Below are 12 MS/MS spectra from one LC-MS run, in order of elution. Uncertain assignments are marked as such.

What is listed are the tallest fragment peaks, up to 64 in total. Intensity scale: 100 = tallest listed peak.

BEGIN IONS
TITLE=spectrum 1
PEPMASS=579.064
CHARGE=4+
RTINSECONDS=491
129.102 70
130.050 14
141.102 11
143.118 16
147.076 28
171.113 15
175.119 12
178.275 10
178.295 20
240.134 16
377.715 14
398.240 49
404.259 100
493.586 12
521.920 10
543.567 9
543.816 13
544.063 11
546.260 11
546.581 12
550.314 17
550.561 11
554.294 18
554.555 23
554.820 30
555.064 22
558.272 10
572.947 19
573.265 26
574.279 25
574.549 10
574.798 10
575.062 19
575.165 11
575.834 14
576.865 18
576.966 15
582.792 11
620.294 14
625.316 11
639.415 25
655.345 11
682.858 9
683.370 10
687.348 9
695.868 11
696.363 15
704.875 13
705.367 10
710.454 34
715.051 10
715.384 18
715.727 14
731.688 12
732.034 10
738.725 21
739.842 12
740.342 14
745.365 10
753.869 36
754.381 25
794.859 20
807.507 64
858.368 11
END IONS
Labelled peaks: {"y4": 398.240, "y6": 639.415, "y7": 710.454, "y8": 807.507, "y8 2+": 404.259, "y20 3+": 715.051, "y21 3+": 738.725, "y21 4+": 554.294, "b2": 171.113, "b10 2+": 582.792, "b14 2+": 753.869, "y1-H2O": 129.102, "b7-H3PO4 2+": 377.715, "b10-NH3 2+": 574.279, "b14-H3PO4 2+": 704.875, "a2": 143.118, "APA internal": 240.134, "y20 3+ M+1": 715.384}
Peptide matches:
1. VAEKRTS(+79.97)PSKPSSAPALKPGPK: 0.80
2. VAEKRTSPS(+79.97)KPSSAPALKPGPK: 0.05
The site of the modification is ambiguous.

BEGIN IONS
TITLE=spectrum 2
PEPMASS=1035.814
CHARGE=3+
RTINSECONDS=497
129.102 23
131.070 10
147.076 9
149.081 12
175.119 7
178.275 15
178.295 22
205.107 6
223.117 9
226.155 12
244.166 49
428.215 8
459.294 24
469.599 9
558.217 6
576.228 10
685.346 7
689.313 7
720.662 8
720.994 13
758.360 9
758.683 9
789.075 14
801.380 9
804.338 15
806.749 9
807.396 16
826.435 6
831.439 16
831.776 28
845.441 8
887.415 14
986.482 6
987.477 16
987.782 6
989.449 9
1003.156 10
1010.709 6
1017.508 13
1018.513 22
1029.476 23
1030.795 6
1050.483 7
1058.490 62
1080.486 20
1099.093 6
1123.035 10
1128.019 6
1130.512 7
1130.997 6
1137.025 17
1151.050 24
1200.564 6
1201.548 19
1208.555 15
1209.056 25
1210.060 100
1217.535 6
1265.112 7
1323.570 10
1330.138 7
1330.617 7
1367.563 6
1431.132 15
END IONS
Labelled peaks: {"y2": 244.166, "y4": 459.294, "y8": 845.441, "y16 2+": 887.415, "y20 2+": 1058.490, "y22 2+": 1151.050, "y23 2+": 1208.555, "y24 2+": 1265.112, "b6": 576.228, "b7": 689.313, "b8": 804.338, "b10": 989.449, "b20 2+": 1029.476, "b22 2+": 1130.512, "b24 2+": 1217.535, "b26 2+": 1323.570, "b28 2+": 1431.132, "y1-H2O": 129.102, "y2-H2O": 226.155, "b6-H2O": 558.217, "PDSK internal": 428.215, "y23 2+ M+1": 1209.056}
Peptide matches:
1. SGSSQELDGKPSASPQERSESDSSPDSKPK isolated at M+1: 0.90
Modified residues: none; Share of listed intensity explained: 41%; Order not fixed by the main ion series: S1-E6, G9-K10, P11-S14, P15-E20, S21-D22, P25-D26, S27-K28, P29-K30

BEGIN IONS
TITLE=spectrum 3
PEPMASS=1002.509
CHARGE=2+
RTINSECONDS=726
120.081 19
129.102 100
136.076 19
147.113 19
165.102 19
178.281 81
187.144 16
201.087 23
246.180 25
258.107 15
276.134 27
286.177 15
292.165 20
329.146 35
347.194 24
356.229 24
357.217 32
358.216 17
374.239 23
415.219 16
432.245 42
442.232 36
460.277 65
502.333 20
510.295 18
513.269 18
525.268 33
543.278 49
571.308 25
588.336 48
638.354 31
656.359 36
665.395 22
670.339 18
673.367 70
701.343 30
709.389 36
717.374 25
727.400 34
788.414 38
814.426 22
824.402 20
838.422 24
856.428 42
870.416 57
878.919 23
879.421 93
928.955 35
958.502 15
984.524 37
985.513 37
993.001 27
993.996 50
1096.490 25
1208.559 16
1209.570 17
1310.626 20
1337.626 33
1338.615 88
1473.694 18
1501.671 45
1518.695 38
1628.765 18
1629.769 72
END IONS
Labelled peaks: {"y1": 147.113, "y2": 246.180, "y3": 374.239, "y4": 502.333, "y5": 665.395, "b2": 276.134, "b10": 1208.559, "b13": 1628.765, "b14 2+": 878.919, "y1-H2O": 129.102, "y3-H2O": 356.229, "immonium F": 120.081, "immonium Y": 136.076, "b14 2+ M+1": 879.421, "b10 M+1": 1209.570, "b13 M+1": 1629.769}
Peptide matches:
1. FQQAGYRDEIEYKQVK isolated at M+2: 0.90
Modified residues: none; Share of listed intensity explained: 25%; Order not fixed by the main ion series: F1-Q2, Q3-I10

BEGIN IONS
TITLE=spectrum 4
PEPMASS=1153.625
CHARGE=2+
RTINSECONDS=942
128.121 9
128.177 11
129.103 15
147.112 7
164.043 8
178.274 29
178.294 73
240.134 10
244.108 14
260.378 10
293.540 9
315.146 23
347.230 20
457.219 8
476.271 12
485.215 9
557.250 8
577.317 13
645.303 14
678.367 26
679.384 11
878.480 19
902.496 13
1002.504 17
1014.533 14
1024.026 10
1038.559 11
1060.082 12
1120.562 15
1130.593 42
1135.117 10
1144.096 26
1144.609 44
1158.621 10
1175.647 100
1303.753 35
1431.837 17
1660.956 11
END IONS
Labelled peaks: {"y1": 147.112, "y3": 347.230, "y4": 476.271, "y5": 577.317, "y6": 678.367, "y8": 878.480, "y11": 1175.647, "y12": 1303.753, "y13": 1431.837, "y15": 1660.956, "y21 2+": 1060.082, "b2": 244.108, "b3": 315.146, "b7": 645.303, "b10": 1002.504, "b11": 1130.593, "y1-H2O": 129.103, "y11-NH3": 1158.621, "b5-H2O": 485.215, "b20-H2O 2+": 1014.533, "parent-NH3 2+": 1144.609}
Peptide matches:
1. WGASTAATQKKPSISITTESLK isolated at M+1: 0.99
Modified residues: none; Share of listed intensity explained: 64%; Order not fixed by the main ion series: S4-A7, T8-Q9, P12-I14, S15-I16, S20-L21

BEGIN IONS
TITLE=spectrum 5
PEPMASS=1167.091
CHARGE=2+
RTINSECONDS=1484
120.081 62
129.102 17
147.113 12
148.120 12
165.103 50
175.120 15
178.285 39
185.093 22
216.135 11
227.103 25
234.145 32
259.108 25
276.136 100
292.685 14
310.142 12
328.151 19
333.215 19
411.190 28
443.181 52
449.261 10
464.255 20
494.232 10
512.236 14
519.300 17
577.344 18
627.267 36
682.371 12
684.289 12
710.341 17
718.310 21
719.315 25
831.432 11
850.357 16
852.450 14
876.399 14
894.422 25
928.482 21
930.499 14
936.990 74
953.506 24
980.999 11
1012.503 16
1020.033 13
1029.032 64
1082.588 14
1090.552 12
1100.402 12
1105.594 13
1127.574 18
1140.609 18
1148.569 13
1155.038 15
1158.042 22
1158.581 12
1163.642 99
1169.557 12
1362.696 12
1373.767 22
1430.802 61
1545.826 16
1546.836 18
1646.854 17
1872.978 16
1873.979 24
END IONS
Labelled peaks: {"y1": 147.113, "y2": 234.145, "y3": 333.215, "y4": 464.255, "y5": 577.344, "y8": 852.450, "y9": 953.506, "y11": 1163.642, "y13": 1373.767, "y14": 1430.802, "y15": 1545.826, "y16": 1646.854, "y18": 1872.978, "y18 2+": 936.990, "y20 2+": 1029.032, "b2": 276.136, "b11": 1169.557, "y1-H2O": 129.102, "y2-H2O": 216.135, "y18-NH3 2+": 928.482, "y20-H2O 2+": 1020.033, "b2-NH3": 259.108, "PS internal": 185.093, "PE internal": 227.103, "PET-H2O internal": 310.142, "PET internal": 328.151, "PSPE internal": 411.190, "PETD internal": 443.181, "PSPET internal": 512.236, "PSPETD internal": 627.267, "immonium F": 120.081, "y15 M+1": 1546.836, "y18 M+1": 1873.979}
Peptide matches:
1. FQPSPETDGPLPLTSSTLMVSK isolated at M+1: 0.99
Modified residues: none; Share of listed intensity explained: 66%; Order not fixed by the main ion series: F1-Q2, P3-S4, P5-E6, P10-L11, P12-L13, S15-T17

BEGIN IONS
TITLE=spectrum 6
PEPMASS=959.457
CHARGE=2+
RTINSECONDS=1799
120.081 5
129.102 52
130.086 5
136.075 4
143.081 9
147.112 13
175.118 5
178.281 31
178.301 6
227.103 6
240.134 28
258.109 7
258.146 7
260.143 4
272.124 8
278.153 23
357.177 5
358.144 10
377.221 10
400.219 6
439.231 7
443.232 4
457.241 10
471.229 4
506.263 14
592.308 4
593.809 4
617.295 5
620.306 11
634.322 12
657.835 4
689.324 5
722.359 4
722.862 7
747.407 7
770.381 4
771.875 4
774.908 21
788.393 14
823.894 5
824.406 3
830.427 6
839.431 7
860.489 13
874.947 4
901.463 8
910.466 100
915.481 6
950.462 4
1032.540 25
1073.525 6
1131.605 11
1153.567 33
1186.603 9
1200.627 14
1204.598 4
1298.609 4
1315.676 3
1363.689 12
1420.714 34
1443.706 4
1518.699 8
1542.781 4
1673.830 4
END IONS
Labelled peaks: {"y1": 147.112, "y2": 278.153, "y3": 377.221, "y4": 506.263, "y5": 634.322, "y6": 747.407, "y7": 860.489, "y9": 1032.540, "y10": 1131.605, "y11": 1298.609, "y13": 1518.699, "y14 2+": 823.894, "b2": 143.081, "b3": 272.124, "b4": 400.219, "b5": 457.241, "b6": 620.306, "y1-H2O": 129.102, "y1-NH3": 130.086, "y2-H2O": 260.143, "y5-NH3": 617.295, "y11-H3PO4": 1200.627, "y12-H3PO4": 1363.689, "y13-H3PO4": 1420.714, "y14-H3PO4 2+": 774.908, "y15-H3PO4 2+": 839.431, "y16-H3PO4 2+": 874.947, "b5-H2O": 439.231, "b7-H3PO4": 689.324, "b8-H3PO4": 788.393, "b11-H3PO4": 1073.525, "b12-H3PO4": 1186.603, "b12-H3PO4 2+": 593.809, "b13-H3PO4 2+": 657.835, "b14-H3PO4": 1443.706, "b14-H3PO4 2+": 722.359, "b15-H3PO4": 1542.781, "b16-H3PO4": 1673.830, "a6": 592.308, "parent-H3PO4 2+": 910.466, "EK-H2O internal": 240.134, "QE internal": 258.109, "EK internal": 258.146, "QEV internal": 357.177, "immonium Y": 136.075, "b14-H3PO4 2+ M+1": 722.862}
Peptide matches:
1. AAEKGYS(+79.97)VGDLLQEVMK: 0.99
Modified residues: phosphorylation on S7; Share of listed intensity explained: 80%; Order not fixed by the main ion series: G9-D10

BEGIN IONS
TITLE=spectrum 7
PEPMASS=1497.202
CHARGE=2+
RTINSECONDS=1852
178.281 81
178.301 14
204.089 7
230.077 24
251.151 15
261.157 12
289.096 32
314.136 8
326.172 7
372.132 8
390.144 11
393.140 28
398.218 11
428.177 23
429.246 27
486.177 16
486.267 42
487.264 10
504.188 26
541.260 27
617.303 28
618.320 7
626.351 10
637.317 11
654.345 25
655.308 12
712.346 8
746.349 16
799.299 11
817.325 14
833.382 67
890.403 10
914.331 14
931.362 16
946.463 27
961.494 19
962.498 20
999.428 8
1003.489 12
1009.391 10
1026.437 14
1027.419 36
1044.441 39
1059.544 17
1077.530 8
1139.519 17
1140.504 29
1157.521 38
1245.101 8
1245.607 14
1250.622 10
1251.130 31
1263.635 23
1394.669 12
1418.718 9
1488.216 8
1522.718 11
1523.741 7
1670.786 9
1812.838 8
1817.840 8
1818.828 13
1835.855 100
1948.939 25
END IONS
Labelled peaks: {"y2": 261.157, "y4": 429.246, "y5": 486.267, "y6": 617.303, "y7": 746.349, "y8": 833.382, "y9": 946.463, "y10": 1059.544, "y12": 1263.635, "y13": 1394.669, "y14": 1522.718, "y17": 1835.855, "y18": 1948.939, "y23 2+": 1245.101, "b2": 289.096, "b3": 390.144, "b4": 504.188, "b7": 817.325, "b8": 931.362, "b9": 1044.441, "b10": 1157.521, "y17-H2O": 1817.840, "y17-NH3": 1818.828, "b3-H2O": 372.132, "b4-H2O": 486.177, "b7-H2O": 799.299, "b8-NH3": 914.331, "b9-H2O": 1026.437, "b9-NH3": 1027.419, "b10-H2O": 1139.519, "b10-NH3": 1140.504, "PSE internal": 314.136, "NPSE internal": 428.177, "PSENI internal": 541.260, "PSENIL internal": 654.345, "y23 2+ M+1": 1245.607}
Peptide matches:
1. C(+57.02)QTNPSENILPSEQMGFLISEMGPANK isolated at M+1: 0.99
Modified residues: carbamidomethylation on C1; Share of listed intensity explained: 67%; Order not fixed by the main ion series: C1-Q2, P5-E7, P11-E13, G16-F17, P24-A25, N26-K27

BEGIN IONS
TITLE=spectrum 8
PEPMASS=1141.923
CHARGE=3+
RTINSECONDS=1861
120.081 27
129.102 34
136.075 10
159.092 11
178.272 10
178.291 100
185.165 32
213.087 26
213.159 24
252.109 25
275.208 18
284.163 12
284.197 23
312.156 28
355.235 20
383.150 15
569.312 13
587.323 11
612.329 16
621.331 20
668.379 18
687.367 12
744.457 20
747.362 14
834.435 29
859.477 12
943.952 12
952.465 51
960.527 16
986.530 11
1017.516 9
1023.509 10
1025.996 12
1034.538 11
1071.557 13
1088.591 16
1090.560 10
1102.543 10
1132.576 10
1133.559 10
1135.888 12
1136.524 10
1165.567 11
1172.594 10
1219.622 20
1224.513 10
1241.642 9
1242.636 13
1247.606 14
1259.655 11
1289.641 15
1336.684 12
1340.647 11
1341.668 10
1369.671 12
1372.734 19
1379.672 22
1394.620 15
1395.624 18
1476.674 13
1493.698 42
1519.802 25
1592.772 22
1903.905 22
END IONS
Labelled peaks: {"y2": 275.208, "y6": 744.457, "y7": 859.477, "y8": 960.527, "y9": 1088.591, "y10": 1219.622, "y11": 1379.672, "y12": 1493.698, "y12 2+": 747.362, "y13": 1592.772, "y16": 1903.905, "y16 2+": 952.465, "y17 2+": 1025.996, "y23 2+": 1340.647, "b2": 213.159, "b3": 284.197, "b4": 355.235, "b6": 587.323, "b10": 986.530, "b13": 1259.655, "b14": 1372.734, "b15": 1519.802, "b21 2+": 1102.543, "y1-H2O": 129.102, "y9-NH3": 1071.557, "y12-NH3": 1476.674, "y16-NH3 2+": 943.952, "b6-H2O": 569.312, "b7-H2O": 668.379, "b13-H2O": 1241.642, "b13-NH3": 1242.636, "b13-H2O 2+": 621.331, "a2": 185.165, "parent-NH3 3+": 1135.888, "PD internal": 213.087, "PDV internal": 312.156, "immonium F": 120.081}
Peptide matches:
1. VIAAMTVGKDVSSLFPDVVNC(+57.02)MQTDNLELKK isolated at M+1: 0.99
Modified residues: carbamidomethylation on C21; Share of listed intensity explained: 62%; Order not fixed by the main ion series: V1-I2, M5-T6, V7-G8, K9-D10, V11-S13, P16-V18, N26-L29

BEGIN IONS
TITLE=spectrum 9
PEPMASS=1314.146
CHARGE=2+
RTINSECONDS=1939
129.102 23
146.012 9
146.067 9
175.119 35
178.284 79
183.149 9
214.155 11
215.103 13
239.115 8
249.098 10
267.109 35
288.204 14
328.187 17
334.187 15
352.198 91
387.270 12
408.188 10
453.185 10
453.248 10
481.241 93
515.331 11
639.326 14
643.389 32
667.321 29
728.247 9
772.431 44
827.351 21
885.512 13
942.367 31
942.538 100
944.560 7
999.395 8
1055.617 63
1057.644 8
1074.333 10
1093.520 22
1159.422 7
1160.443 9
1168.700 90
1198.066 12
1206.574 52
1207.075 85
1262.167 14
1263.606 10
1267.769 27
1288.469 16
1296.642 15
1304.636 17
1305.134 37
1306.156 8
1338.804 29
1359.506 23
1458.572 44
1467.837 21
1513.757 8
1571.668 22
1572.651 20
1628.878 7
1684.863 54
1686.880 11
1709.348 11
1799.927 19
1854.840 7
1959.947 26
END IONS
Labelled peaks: {"y1": 175.119, "y2": 288.204, "y3": 387.270, "y4": 515.331, "y5": 643.389, "y6": 772.431, "y7": 885.512, "y8": 942.538, "y9": 1055.617, "y10": 1168.700, "y11": 1267.769, "y12": 1338.804, "y13": 1467.837, "y16": 1799.927, "y17": 1959.947, "y20 2+": 1206.574, "b3": 352.198, "b4": 481.241, "b5": 667.321, "b6": 827.351, "b7": 942.367, "b8": 999.395, "b9": 1159.422, "b10": 1288.469, "b11": 1359.506, "b12": 1458.572, "b13": 1571.668, "b16": 1854.840, "y20-NH3 2+": 1198.066, "b3-H2O": 334.187, "a5": 639.326, "parent-H2O 2+": 1304.636, "parent-NH3 2+": 1305.134, "HE-CO internal": 239.115, "HE-H2O internal": 249.098, "HE internal": 267.109, "HEW internal": 453.185, "y20 2+ M+1": 1207.075}
Peptide matches:
1. TLHEWC(+57.02)DGC(+57.02)EAVLLGIEQQVLR isolated at M+1: 0.99
Modified residues: carbamidomethylation on C6 and carbamidomethylation on C9; Share of listed intensity explained: 75%; Order not fixed by the main ion series: T1-L2

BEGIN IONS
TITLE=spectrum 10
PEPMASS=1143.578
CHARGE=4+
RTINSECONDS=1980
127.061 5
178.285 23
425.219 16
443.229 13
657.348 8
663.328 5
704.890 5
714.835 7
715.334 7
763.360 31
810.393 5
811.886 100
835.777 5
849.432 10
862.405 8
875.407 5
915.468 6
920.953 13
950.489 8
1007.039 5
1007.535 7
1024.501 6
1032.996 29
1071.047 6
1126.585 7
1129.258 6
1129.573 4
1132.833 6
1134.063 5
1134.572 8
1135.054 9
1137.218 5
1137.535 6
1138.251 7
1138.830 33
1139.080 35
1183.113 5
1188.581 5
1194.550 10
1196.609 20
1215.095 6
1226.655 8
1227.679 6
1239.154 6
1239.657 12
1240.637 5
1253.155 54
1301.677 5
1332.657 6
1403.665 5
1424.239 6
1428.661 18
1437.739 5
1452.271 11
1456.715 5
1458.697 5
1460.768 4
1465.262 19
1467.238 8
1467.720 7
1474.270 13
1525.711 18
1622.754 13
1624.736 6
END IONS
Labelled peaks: {"y5": 663.328, "y7": 849.432, "y7 2+": 425.219, "y10": 1194.550, "y12": 1428.661, "y12 2+": 714.835, "y13": 1525.711, "y13 2+": 763.360, "y14": 1622.754, "y14 2+": 811.886, "y15 2+": 862.405, "y18 2+": 1032.996, "y21 2+": 1215.095, "y21 3+": 810.393, "b10": 1226.655, "b11 2+": 657.348, "b16 2+": 950.489, "b17 2+": 1007.039, "b18 2+": 1071.047, "b20 2+": 1196.609, "b21 2+": 1253.155, "b21 3+": 835.777, "b22 2+": 1301.677, "b25 2+": 1474.270, "y18-NH3 2+": 1024.501, "y20-H2O 2+": 1137.535, "b12-H2O 2+": 704.890, "b25-H2O 2+": 1465.262, "parent-NH3 4+": 1138.830, "PPFT internal": 443.229, "y12 2+ M+1": 715.334, "b17 2+ M+1": 1007.535, "parent-NH3 4+ M+1": 1139.080}
Peptide matches:
1. HILRPYLAFDSILC(+57.02)EALQHNLPPFTPPPHTEDSVYPMPR isolated at M+2: 0.90
Modified residues: carbamidomethylation on C14; Share of listed intensity explained: 72%; Order not fixed by the main ion series: H1-D10, I12-A16, H19-N20, P23-F24, P28-H29, T30-D32, S33-V34, Y35-R39

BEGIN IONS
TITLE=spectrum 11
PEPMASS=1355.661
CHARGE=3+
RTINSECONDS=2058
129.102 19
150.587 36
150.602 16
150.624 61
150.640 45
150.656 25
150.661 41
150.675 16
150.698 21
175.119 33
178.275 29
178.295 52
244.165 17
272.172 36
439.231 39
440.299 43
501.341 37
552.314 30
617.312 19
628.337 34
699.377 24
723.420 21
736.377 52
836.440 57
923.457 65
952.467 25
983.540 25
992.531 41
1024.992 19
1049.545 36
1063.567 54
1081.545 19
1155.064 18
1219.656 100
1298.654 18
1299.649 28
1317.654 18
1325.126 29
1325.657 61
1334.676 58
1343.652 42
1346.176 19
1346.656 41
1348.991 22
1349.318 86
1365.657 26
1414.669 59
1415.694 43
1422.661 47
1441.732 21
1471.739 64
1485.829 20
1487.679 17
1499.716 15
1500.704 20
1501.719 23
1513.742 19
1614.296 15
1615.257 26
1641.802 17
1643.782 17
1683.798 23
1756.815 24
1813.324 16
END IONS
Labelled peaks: {"y1": 175.119, "y3": 439.231, "y4": 552.314, "y5": 699.377, "y6": 836.440, "y8": 992.531, "y9": 1063.567, "y11": 1219.656, "y12": 1334.676, "y13": 1471.739, "y13 2+": 736.377, "y16 2+": 923.457, "b4": 440.299, "b6": 723.420, "b11": 1299.649, "b12": 1414.669, "b13": 1513.742, "b14": 1641.802, "b24 2+": 1422.661, "b26 2+": 1500.704, "y12-NH3": 1317.654, "b8-H2O": 952.467, "parent-H2O 3+": 1348.991, "parent-NH3 3+": 1349.318}
Peptide matches:
1. LRGLPWSC(+57.02)SIEDVQNFLSDC(+57.02)TIHDGVAGVHFIYTR isolated at M+2: 0.98
Modified residues: carbamidomethylation on C8 and carbamidomethylation on C20; Share of listed intensity explained: 48%; Order not fixed by the main ion series: L1-L4, P5-W6, S7-E11, N15-D19, C20-I22, G25-V26, G28-V29, Y33-T34

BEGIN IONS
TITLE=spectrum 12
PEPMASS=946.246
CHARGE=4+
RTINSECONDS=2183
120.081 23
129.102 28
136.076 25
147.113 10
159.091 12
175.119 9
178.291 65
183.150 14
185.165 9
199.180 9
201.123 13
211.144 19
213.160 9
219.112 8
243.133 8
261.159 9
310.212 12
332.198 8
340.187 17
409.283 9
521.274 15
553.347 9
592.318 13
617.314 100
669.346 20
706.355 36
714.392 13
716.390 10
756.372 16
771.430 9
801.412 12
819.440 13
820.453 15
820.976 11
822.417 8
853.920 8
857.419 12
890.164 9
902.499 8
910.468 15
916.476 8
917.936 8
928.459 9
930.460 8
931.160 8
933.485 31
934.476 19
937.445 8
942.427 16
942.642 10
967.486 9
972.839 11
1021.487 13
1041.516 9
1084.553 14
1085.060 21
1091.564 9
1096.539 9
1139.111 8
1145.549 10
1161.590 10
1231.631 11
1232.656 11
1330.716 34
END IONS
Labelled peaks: {"y1": 147.113, "y4": 521.274, "y5": 592.318, "y6": 706.355, "y7": 819.440, "y8": 933.485, "y10": 1161.590, "y18 2+": 1021.487, "b2": 261.159, "b3": 332.198, "b12": 1330.716, "b13 2+": 714.392, "b15 2+": 820.453, "y1-H2O": 129.102, "VPL internal": 310.212, "VPLV internal": 409.283, "immonium F": 120.081, "immonium Y": 136.076}
Peptide matches:
1. IFAVEILDKSDVPLVVLYDTSGEDDININATC(+57.02)LK isolated at M+2: 0.90
Modified residues: carbamidomethylation on C32; Share of listed intensity explained: 33%; Order not fixed by the main ion series: I1-F2, V4-V12, L14-V15, L17-D24, D25-I26, T31-L33

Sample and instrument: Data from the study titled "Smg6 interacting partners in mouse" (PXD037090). Sample origin: Mus musculus. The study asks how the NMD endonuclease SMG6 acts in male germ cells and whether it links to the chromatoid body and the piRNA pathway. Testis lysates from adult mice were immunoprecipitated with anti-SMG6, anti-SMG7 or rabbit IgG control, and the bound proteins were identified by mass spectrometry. The digestion used trypsin. Instrument: LTQ Orbitrap Elite (fragmentation by HCD).